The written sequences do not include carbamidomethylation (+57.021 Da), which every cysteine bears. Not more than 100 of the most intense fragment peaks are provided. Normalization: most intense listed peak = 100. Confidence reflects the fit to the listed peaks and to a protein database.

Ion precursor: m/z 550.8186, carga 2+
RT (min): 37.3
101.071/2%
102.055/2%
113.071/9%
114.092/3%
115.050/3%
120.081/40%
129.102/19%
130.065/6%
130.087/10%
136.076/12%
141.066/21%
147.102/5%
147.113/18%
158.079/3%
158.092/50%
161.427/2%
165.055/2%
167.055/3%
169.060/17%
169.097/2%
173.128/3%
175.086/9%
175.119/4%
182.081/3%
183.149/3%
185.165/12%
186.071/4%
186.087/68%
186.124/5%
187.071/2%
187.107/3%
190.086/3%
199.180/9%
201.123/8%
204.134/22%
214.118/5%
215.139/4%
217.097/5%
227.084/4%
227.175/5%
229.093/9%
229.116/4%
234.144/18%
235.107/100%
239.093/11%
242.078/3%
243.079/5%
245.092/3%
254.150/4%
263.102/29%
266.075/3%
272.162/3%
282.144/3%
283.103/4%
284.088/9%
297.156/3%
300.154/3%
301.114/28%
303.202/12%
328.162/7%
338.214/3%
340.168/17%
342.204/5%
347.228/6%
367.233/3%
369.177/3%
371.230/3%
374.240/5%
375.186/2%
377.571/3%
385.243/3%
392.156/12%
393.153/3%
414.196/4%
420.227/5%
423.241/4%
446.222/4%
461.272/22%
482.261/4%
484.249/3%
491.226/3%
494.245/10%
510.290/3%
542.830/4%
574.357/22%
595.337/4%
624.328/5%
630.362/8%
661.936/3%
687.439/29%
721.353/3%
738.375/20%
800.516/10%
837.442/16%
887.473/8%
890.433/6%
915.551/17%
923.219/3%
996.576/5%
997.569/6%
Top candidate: NADILISAVGK
Estimated probability: 99%
Mods: none
Chemical formula: C48H85N13O16
Calculated mass: 1099.6237 Da
Matched intensity: 41%
Cleavages seen: 9 of 10
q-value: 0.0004
Measured neutral mass: 1099.623 Da
Stretches of unproven order: N1-A2
Matched peaks: 147.113: y1; 204.134: y2; 303.202: y3; 374.240: y4; 461.272: y5; 574.357: y6; 687.439: y7; 800.516: y8; 915.551: y9; 186.087: b2; 301.114: b3; 414.196: b4; 129.102: y1-H2O; 130.087: y1-NH3; 186.124: y2-H2O; 187.107: y2-NH3; 169.060: b2-NH3; 283.103: b3-H2O; 284.088: b3-NH3; 158.092: a2; 254.150: internal ISA-H2O; 272.162: internal ISA; 300.154: internal ADI; 342.204: internal DIL; 371.230: internal ISAV; 385.243: internal LISA

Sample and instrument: Digestion enzyme: trypsin. Measured on Q Exactive HF (HCD).